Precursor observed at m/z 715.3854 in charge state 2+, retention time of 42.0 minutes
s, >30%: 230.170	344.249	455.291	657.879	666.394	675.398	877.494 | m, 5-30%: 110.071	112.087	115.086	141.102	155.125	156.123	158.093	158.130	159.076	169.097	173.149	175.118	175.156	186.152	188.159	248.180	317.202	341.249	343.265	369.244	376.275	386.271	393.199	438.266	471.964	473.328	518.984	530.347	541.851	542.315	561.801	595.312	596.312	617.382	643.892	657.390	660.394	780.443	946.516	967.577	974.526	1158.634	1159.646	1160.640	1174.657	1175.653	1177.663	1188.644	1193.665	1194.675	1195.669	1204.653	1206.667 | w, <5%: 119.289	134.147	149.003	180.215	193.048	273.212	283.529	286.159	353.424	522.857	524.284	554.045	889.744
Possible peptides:
* (tmt)-RS(ph)PYSGPK(tmt) (near certain, 99%)
Modified residues: a TMT 6/10/11-plex tag on the N-terminus, phosphorylation on S2 and a TMT 6/10/11-plex tag on K8
Chemical formula: C55[13C]8H103N14[15N]2O19P
Calculated monoisotopic mass: 1428.7532 Da
Error: +2.1 ppm
Intensity explained: 38%
Bond coverage: 7 of 7
Protein: RNA-binding protein 39 (RBM39, Q14498)
Residues: 96-103
Specificity: one end was not made by the enzyme
Order not shown by the fragments: none
Assigned peaks: cleaved tag = 230.170; precursor-H3PO4²⁺ = 666.394; y6 = 877.494; b2-H3PO4 = 455.291; b1 = 386.271; y3 = 530.347; y2 = 473.328; y4 = 617.382; y1 = 376.275; y7-H3PO4 = 946.516; immonium R-NH3 = 112.087; y5 = 780.443

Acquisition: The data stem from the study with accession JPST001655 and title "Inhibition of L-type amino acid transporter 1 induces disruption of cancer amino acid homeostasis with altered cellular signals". The sample analysed here came from Homo sapiens. Experimental condition: material: biliary tract cancer cells; strain: KKU-100; time: 15 min; extract: Fe(III)-IMAC phosphopeptide enrichment. Proteolysis was carried out with trypsin. Which instrument? Q Exactive.